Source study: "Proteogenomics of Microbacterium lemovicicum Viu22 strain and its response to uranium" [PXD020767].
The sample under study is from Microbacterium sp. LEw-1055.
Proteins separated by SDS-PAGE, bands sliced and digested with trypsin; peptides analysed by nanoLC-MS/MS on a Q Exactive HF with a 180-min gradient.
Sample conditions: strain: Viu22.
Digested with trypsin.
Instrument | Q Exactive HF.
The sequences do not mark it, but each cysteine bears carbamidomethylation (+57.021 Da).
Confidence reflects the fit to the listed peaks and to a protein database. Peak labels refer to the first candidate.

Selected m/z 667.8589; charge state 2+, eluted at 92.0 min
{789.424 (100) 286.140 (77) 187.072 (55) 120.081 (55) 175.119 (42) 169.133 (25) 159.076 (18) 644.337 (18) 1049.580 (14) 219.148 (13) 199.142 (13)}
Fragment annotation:
y1 175.119
y7 789.424
y9 1049.580
b2 187.072
b3 286.140
a2 159.076
immonium F 120.081
Candidates: {"GEVFIPVAAFER": "fairly high"}
Modifications: none
Molecular formula: C63H95N15O17
Monoisotopic mass: 1333.7030 Da
Cleavages seen: 4 of 11
Measured neutral mass: 1333.703 Da
Stretches of unproven order: G1-E2, F4-I5, P6-E11